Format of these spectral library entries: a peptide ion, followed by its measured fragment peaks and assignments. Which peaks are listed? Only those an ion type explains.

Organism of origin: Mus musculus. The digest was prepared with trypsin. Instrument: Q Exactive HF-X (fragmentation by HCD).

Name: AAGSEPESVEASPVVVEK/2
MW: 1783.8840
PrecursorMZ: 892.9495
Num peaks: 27
129.1023 23 y1-H2O
143.0816 21 b2
147.1127 15 y1
199.1074 16 internal EP-CO
200.1027 16 b3
227.1027 37 internal EP
269.1244 20 b4-H2O
276.1553 18 y2
287.1346 16 b4
314.1338 20 internal SEP
375.2240 30 y3
388.1829 12 a5
398.1666 40 b5-H2O
413.2024 7 internal PESV
416.1758 22 b5
474.2923 15 y4
670.4144 37 y6
676.3555 9 y13-H2O++
685.3643 50 y13++
828.4896 26 y8
957.5274 50 y9
1056.5939 18 y10
1143.6255 36 y11
1272.6782 11 y12
1352.6968 5 y13-NH3
1369.7201 100 y13
1498.7516 5 y14
Estimated probability: 0.99

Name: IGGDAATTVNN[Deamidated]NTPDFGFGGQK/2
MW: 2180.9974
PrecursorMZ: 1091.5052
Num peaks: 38
171.1127 3 b2
230.0768 6 internal NN[Deamidated]
244.0923 4 internal GDA
301.1139 17 internal GGDA
332.1936 9 y3
343.1600 12 b4
389.2145 27 y4
414.1964 9 b5
457.2426 9 a6
485.2334 13 b6
536.2839 11 y5
568.2728 16 b7-H2O
593.3038 36 y6
669.3198 15 b8-H2O
740.3735 39 y7
768.3876 10 b9-H2O
786.3930 5 b9
855.4033 6 y8
882.4236 2 b10-H2O
934.4417 7 y9-H2O
952.4506 100 y9
1053.4993 25 y10
1129.5101 3 b12
1150.5177 5 y11-NH3
1167.5415 24 y11
1212.5499 4 b13-H2O
1213.5420 4 b13-NH3
1230.5491 4 b13
1282.5708 20 y12
1378.5995 5 y13-H2O
1396.6113 55 y13
1478.6556 6 y14-NH3
1495.6814 22 y14
1578.7230 2 y15-H2O
1596.7278 23 y15
1680.7590 6 y16-NH3
1697.7786 24 y16
1768.8115 7 y17
Estimated probability: 0.98